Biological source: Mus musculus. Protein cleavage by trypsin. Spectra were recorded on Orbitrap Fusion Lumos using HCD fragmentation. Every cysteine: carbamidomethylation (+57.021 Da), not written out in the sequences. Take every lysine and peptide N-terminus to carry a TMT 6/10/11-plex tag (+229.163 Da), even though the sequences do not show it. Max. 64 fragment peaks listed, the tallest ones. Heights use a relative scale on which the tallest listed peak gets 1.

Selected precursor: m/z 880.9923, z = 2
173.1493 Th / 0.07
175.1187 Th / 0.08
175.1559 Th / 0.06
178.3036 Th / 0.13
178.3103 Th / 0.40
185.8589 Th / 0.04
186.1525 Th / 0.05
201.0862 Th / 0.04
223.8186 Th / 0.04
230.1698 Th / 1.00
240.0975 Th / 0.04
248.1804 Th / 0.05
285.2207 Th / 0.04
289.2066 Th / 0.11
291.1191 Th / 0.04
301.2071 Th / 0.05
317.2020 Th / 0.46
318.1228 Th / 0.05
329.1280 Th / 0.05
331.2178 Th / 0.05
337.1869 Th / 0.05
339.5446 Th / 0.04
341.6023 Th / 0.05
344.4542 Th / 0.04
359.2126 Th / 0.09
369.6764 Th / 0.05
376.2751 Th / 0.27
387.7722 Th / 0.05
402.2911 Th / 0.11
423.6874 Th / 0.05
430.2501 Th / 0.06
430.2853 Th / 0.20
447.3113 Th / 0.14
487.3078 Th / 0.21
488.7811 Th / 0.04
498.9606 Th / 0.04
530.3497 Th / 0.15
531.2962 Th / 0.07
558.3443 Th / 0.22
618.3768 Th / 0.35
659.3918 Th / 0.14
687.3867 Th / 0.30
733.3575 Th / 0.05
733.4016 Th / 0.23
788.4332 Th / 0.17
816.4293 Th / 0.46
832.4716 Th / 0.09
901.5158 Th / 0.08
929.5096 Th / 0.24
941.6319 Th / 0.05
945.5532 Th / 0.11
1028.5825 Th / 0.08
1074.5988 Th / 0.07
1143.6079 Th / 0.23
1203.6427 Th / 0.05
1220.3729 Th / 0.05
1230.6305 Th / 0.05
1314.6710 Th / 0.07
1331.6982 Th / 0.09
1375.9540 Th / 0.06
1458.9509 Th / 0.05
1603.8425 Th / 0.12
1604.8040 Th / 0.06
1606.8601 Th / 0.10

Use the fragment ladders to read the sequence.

The precursor appears at m/z 880.9923 with charge 2+; its neutral mass is 1759.970 Da.

y-ion ladder, read starting at the C-terminus, from H2O plus a proton (19.018):
y1 376.2751: +357.2573 = K(+229.16)
y2 447.3113: +71.0362 = A
y4 618.3768: +171.0655 = perhaps G + N (order unknown)
y5 733.4016: +115.0248 = D
y6 832.4716: +99.0700 = V
y7 945.5532: +113.0816 = L/I
y8 1074.5988: +129.0456 = E
y9 1203.6427: +129.0439 = E
y ion 1331.6982: +128.0555 = perhaps Q, or A + G (order unknown)
Taking the last y ion from MH+ leaves 429.28 = perhaps L/I + S, or T + V, after taking off the terminal +229.16 (order unknown)

b ions, from the N-terminus, starting at a proton (1.007):
b1 317.2020: +316.1947 = S with the terminal +229.16
b2 430.2853: +113.0833 = L/I
b3 487.3078: +57.0225 = G
b4 558.3443: +71.0365 = A
b5 687.3867: +129.0424 = E
b6 816.4293: +129.0426 = E
b7 929.5096: +113.0803 = L/I
b8 1028.5825: +99.0729 = V
b9 1143.6079: +115.0254 = D
b11 1314.6710: +171.0631 = perhaps G + N (order unknown)
Last b ion to MH+ minus water: 428.30 = perhaps A + K(+229.16) (order unknown)

These singly charged ions give only part of the sequence: SLGAEELVD<171.0631>AK. I and L are not distinguished.

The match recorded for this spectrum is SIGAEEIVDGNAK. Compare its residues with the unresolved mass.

- GN: calculated 171.064, observed 171.0631
Whole peptide: calculated 1759.972 Da, measured 1759.970.

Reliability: firm, 99%
Ion assignments: 201.0862 internal AE; 230.1698 whole tag; 289.2066 a1+; 317.2020 b1+; 376.2751 y1+; 402.2911 a2+; 430.2853 b2+; 447.3113 y2+; 487.3078 b3+; 530.3497 a4+; 558.3443 b4+; 618.3768 y4+; 659.3918 a5+; 687.3867 b5+; 733.4016 y5+; 788.4332 a6+; 816.4293 b6+; 832.4716 y6+; 901.5158 a7+; 929.5096 b7+; 945.5532 y7+; 1028.5825 b8+; 1074.5988 y8+; 1143.6079 b9+; 1203.6427 y9+; 1314.6710 b11+; 1331.6982 y11+